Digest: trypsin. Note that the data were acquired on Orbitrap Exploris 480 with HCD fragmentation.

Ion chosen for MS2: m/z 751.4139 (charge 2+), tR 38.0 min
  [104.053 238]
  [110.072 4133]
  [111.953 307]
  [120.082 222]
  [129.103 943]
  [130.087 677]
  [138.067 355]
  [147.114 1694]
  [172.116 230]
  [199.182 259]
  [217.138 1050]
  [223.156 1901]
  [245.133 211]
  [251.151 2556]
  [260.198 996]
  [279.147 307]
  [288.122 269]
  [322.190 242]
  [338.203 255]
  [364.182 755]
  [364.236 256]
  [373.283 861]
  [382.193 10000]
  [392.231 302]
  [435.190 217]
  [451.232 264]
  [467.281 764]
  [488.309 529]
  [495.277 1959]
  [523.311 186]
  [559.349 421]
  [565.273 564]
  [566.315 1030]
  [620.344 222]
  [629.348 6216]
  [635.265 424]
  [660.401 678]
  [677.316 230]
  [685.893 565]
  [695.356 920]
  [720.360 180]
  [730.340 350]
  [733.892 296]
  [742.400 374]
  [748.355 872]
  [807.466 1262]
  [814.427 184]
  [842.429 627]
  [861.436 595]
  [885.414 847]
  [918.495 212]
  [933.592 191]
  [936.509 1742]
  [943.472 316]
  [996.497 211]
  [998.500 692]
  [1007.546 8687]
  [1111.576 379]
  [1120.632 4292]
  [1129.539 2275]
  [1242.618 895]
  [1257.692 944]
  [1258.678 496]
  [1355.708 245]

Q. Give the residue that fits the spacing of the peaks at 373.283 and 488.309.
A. The residue matching the gap of 115.026 is aspartate (D), residue mass 115.027.

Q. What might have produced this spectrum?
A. MLHIAEFTADLIK
How sure: 0.99

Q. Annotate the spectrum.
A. Imm-M = 104.05; Imm-H = 110.07; Imm-F = 120.08; y1-H2O = 129.10; y1-NH3 = 130.09; y1 = 147.11; a2 = 217.14; LH-CO internal = 223.16; b2 = 245.13; LH internal = 251.15; y2 = 260.20; TAD internal = 288.12; y6-NH3++ = 322.19; b3-H2O = 364.18; LHI internal = 364.24; y3 = 373.28; b3 = 382.19; FTAD internal = 435.19; HIAE internal = 451.23; a4 = 467.28; y4 = 488.31; b4 = 495.28; y5 = 559.35; b10++ = 565.27; b5 = 566.32; y11-H2O++ = 620.34; y11++ = 629.35; y6 = 660.40; y12++ = 685.89; b6 = 695.36; precursor-H2O++ = 742.40; y7 = 807.47; a7 = 814.43; b7 = 842.43; y8-H2O = 918.50; y8 = 936.51; b8 = 943.47; b9-H2O = 996.50; y9 = 1007.55; y10 = 1120.63; b10 = 1129.54; b11 = 1242.62; y11 = 1257.69; b12 = 1355.71